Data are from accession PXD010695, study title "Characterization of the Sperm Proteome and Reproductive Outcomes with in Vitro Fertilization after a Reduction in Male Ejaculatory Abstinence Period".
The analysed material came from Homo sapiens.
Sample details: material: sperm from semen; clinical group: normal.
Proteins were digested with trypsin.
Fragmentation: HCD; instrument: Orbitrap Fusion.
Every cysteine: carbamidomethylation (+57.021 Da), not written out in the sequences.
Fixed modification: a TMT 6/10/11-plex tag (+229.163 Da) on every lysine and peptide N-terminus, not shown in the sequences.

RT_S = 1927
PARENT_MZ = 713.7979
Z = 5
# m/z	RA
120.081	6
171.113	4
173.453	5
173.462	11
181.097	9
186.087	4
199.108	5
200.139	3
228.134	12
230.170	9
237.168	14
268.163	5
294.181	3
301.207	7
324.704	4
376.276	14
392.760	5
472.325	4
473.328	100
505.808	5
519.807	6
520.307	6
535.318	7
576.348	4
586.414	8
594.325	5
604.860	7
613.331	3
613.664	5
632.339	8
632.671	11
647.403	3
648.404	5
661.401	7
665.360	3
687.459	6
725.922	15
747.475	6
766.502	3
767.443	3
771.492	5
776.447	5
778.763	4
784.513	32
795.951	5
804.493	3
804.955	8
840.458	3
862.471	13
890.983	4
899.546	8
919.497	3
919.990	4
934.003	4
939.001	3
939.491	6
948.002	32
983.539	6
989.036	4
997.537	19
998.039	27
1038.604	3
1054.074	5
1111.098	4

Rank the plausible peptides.
APHLVGPHLGLETGN[Deamidated]GGGVINLNAFDPTLPK
Chance of being right: 0.98

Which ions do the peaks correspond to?
120.081: immonium F | 171.113: internal LG | 181.097: internal PT-H2O | 186.087: internal NA | 199.108: internal PT | 200.139: internal IN-CO | 228.134: internal IN | 230.170: tag ion | 237.168: y2++ | 268.163: b3++ | 301.207: b1 | 324.704: b4++ | 376.276: y1 | 392.760: y5++ | 473.328: y2 | 519.807: b8++ | 520.307: b8++ iso1 | 535.318: b3 | 576.348: b9++ | 586.414: y3 | 594.325: b16+++ | 604.860: b10++ | 613.331: b17+++ | 613.664: b17+++ iso1 | 632.339: b18+++ | 632.671: b18+++ iso1 | 648.404: b4 | 661.401: b11++ | 665.360: b19+++ | 687.459: y4 | 725.922: b12++ | 747.475: b5 | 766.502: y5-H2O | 767.443: b13-H2O++ | 776.447: b13++ | 778.763: b22+++ | 784.513: y5 | 795.951: b14-H2O++ | 804.493: b6 | 804.955: b14++ | 840.458: b24+++ | 862.471: b15++ | 890.983: b16++ | 899.546: y6 | 919.497: b17++ | 919.990: b17++ iso1 | 939.001: b18-H2O++ | 939.491: b18-NH3++ | 948.002: b18++ | 997.537: b19++ | 998.039: b19++ iso1 | 1038.604: b8 | 1054.074: b20++ | 1111.098: b21++

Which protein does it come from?
Oxaloacetate tautomerase FAHD2B, mitochondrial (FAHD2B, Q6P2I3), residues 34 to 64 (not unique: other genes encoding it, 1).

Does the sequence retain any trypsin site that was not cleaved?
Missed sites: 0.

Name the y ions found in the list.
y1, y2, y3, y4, y5 and y6.

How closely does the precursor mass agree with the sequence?
A theoretical m/z of 713.7974 puts the error at +0.7 ppm.